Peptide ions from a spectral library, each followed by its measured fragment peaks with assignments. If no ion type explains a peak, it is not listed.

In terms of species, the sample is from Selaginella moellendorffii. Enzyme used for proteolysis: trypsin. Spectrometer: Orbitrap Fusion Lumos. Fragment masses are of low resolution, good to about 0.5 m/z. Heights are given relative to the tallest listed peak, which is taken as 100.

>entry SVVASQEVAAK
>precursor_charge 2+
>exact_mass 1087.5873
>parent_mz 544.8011
286.24 / 13 (b3)
357.31 / 11 (b4)
451.97 / 82 (y9^2)
535.73 / 100 (prec-H2O^2)
645.46 / 13 (y6)
701.58 / 79 (b7)
732.53 / 43 (y7)
733.49 / 17 (y7 M+1)
800.65 / 11 (b8)
803.60 / 52 (y8)
804.61 / 21 (y8 M+1)
871.70 / 11 (b9)
902.67 / 55 (y9)
903.65 / 22 (y9 M+1)
942.62 / 15 (b10)
Certainty: almost certain

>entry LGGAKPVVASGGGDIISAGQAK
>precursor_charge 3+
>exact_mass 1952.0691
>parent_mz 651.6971
346.29 / 6 (y3)
403.34 / 25 (y4)
460.44 / 5 (b11-H2O^2)
474.45 / 18 (y5)
475.36 / 5 (y5 M+1)
498.10 / 8 (b12^2)
526.53 / 8 (b13^2)
537.45 / 7 (y12^2)
561.47 / 58 (y6)
562.45 / 14 (y6 M+1)
581.02 / 7 (y13^2)
583.93 / 39 (b14^2)
616.64 / 4 (y14^2)
631.69 / 25 (b15-H2O^2)
640.61 / 100 (b15^2)
674.58 / 88 (y7)
675.55 / 23 (y7 M+1)
688.22 / 16 (b16-H2O^2)
697.25 / 58 (b16^2)
722.65 / 11 (b8)
740.70 / 36 (b17^2)
767.27 / 23 (b18-H2O^2)
776.29 / 30 (b18^2)
787.65 / 14 (y8)
788.60 / 7 (y8 M+1)
793.73 / 10 (b9)
794.75 / 5 (b9 M+1)
804.82 / 27 (b19^2)
868.86 / 42 (b20^2)
880.69 / 7 (b10)
881.76 / 4 (b10 M+1)
902.67 / 10 (y9)
903.98 / 14 (b21^2)
959.67 / 9 (y10)
1016.80 / 8 (y11)
1166.90 / 6 (b14)
Certainty: almost certain